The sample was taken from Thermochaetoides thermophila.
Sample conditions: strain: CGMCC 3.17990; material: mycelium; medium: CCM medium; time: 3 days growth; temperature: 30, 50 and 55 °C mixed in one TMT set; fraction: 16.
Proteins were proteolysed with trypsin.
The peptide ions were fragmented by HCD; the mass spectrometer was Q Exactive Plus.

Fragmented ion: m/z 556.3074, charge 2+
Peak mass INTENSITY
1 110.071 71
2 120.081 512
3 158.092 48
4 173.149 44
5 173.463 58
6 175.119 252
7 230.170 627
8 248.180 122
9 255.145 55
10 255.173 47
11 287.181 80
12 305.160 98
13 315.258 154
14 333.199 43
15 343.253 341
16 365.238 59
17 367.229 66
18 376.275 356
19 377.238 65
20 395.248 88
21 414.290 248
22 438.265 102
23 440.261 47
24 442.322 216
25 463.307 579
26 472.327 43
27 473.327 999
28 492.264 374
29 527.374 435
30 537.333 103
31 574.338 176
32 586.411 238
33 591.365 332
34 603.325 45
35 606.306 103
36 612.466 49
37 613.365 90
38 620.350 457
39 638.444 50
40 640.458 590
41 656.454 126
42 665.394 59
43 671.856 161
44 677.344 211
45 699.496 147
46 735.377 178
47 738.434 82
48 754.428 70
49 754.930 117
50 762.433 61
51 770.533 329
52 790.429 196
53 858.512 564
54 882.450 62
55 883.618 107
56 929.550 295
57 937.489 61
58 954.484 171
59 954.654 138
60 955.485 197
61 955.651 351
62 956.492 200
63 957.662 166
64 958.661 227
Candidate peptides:
  (+229.16)-FN(+0.98)NALFR - 99%
Precursor mass error: -2.0 ppm
Share of listed intensity explained: 26%
Protein: homogentisate 1,2-dioxygenase (CTHT_0044520, G0S946)
Observed mass: 1110.600 Da
Assignments: 120.081 (Imm-F), 158.092 (y1-NH3), 175.119 (y1), 230.170 (cleaved tag), 305.160 (y2-NH3), 377.238 (b1), 492.264 (b2), 603.325 (y5-NH3), 606.306 (b3), 620.350 (y5), 677.344 (b4), 735.377 (y6), 762.433 (a5), 790.429 (b5), 937.489 (b6)